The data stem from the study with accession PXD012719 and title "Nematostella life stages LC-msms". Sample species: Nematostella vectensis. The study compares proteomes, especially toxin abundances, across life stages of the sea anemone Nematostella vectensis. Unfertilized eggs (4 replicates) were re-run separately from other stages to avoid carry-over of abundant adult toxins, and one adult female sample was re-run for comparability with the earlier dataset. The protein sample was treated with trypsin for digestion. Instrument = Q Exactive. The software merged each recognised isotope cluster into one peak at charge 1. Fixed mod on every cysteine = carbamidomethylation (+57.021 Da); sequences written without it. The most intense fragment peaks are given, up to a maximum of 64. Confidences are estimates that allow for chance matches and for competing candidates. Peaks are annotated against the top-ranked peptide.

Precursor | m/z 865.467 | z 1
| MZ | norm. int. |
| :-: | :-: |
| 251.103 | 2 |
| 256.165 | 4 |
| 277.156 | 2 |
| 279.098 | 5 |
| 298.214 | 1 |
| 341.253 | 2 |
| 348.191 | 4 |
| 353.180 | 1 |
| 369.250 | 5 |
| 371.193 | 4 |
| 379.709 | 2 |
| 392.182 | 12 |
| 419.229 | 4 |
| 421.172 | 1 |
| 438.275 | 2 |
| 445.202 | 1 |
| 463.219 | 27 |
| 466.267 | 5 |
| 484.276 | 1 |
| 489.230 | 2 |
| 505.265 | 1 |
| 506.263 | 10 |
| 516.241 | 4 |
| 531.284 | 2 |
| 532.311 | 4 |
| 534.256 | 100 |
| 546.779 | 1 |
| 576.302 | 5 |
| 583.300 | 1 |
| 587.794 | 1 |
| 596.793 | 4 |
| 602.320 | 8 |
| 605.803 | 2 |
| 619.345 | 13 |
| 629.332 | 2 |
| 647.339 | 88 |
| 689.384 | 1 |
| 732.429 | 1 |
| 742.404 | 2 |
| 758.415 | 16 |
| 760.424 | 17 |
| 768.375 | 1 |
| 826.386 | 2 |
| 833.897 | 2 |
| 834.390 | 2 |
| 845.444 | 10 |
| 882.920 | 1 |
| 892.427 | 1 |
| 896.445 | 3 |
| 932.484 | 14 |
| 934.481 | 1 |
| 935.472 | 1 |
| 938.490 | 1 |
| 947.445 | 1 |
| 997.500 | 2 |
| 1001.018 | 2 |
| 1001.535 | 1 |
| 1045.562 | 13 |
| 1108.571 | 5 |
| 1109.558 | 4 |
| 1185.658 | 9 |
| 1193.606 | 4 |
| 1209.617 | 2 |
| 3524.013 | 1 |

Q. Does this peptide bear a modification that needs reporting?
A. No reportable modification.

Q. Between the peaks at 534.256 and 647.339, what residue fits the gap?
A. gap=113.083; residue=leucine or isoleucine (L/I); residue mass=113.084

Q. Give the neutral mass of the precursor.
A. Using (m/z − 1.00728) × 1, the mass is 864.460 Da.

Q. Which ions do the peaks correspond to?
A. 279.098 [b2] | 392.182 [b3] | 463.219 [b4] | 534.256 [b5] | 647.339 [b6] | 760.424 [b7] | 732.429 [y7-H2O] | 516.241 [b5-H2O] | 629.332 [b6-H2O] | 251.103 [a2] | 506.263 [a5] | 619.345 [a6] | 256.165 [internal LAA] | 277.156 [internal YL] | 298.214 [internal AII] | 348.191 [internal YLA] | 369.250 [internal LAAI] | 419.229 [internal YLAA]

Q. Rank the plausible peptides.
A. DYLAAIIS
Assignment confidence: strong
Other candidates: nothing close

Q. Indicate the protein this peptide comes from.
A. Proteasome subunit alpha type (NEMVEDRAFT_v1g165493, A7S263), residues 227 to 234.

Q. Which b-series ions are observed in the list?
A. b2, b3, b4, b5, b6 and b7.

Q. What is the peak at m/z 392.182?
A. At m/z 392.182: b3, corresponding to the first 3 residues (DYL), charge 1+.